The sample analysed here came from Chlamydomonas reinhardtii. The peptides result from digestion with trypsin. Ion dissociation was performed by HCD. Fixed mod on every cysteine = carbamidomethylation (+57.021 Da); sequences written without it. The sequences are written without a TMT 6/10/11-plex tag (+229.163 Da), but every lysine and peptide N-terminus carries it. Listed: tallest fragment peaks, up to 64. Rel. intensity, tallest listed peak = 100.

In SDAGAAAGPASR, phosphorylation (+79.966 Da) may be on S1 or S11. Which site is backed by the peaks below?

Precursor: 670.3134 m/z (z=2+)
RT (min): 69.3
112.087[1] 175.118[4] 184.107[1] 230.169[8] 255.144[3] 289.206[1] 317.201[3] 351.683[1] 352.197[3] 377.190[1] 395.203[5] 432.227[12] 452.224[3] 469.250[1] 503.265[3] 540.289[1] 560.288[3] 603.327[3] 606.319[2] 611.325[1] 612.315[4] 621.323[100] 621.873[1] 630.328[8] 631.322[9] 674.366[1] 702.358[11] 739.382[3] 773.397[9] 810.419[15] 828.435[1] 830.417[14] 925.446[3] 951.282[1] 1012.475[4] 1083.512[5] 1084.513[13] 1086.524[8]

The evidence from b2 at 432.227, b6 at 702.358 and b8 at 830.417 fits S11 and not S1. The residue carrying it is S11: SDAGAAAGPAS[Phospho]R.

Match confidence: secure
What each peak is: 112.09 is Imm-R-NH3, 175.12 is y1, 230.17 is intact tag, 289.21 is a1, 317.20 is b1, 432.23 is b2, 469.25 is y5-H3PO4, 503.27 is b3, 540.29 is y6-H3PO4, 560.29 is b4, 603.33 is a5, 611.33 is y7-H3PO4, 621.32 is p-H3PO4++, 631.32 is b5, 674.37 is a6, 702.36 is b6, 739.38 is y9-H3PO4, 773.40 is b7, 810.42 is y10-H3PO4, 830.42 is b8, 925.45 is y11-H3PO4